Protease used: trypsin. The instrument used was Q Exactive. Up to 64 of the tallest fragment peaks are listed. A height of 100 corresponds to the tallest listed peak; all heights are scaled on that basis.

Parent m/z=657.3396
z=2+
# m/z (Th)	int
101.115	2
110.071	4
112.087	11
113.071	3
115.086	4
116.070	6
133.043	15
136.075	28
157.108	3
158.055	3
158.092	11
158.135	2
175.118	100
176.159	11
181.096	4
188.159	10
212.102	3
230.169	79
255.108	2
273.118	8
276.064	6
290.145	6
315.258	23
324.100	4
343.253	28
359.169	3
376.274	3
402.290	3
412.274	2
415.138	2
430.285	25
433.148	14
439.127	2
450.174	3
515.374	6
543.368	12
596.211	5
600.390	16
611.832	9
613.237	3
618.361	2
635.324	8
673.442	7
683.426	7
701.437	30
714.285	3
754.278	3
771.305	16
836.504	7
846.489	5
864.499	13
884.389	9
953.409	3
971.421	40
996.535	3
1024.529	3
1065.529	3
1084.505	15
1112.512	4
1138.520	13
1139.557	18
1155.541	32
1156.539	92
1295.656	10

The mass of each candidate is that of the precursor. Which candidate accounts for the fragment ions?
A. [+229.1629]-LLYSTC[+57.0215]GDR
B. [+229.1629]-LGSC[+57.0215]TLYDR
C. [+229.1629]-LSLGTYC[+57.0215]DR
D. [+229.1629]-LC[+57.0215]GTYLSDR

Candidate C: [+229.1629]-LSLGTYC[+57.0215]DR. b and y ions with a match: 6 for A, 6 for B, 16 for C and 6 for D.

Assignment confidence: secure
Peaks accounted for: imm. R-NH3 (112.087); imm. C(cam) (133.043); imm. Y (136.075); y1-H2O (157.108); y1-NH3 (158.092); y1 (175.118); intact tag (230.169); y2-NH3 (273.118); int(C[+57.0215]D) (276.064); y2 (290.145); a1 (315.258); int(YC[+57.0215]) (324.100); b1 (343.253); a2 (402.290); b2-H2O (412.274); b2 (430.285); y3-NH3 (433.148); int(YC[+57.0215]D) (439.127); y3 (450.174); a3 (515.374); b3 (543.368); y4-NH3 (596.211); b4 (600.390); y4 (613.237); a5 (673.442); b5-H2O (683.426); b5 (701.437); y5 (714.285); y6-NH3 (754.278); y6 (771.305); a6 (836.504); b6-H2O (846.489); b6 (864.499); y7 (884.389); y8-H2O (953.409); y8 (971.421); a7 (996.535); b7 (1024.529); b8 (1139.557)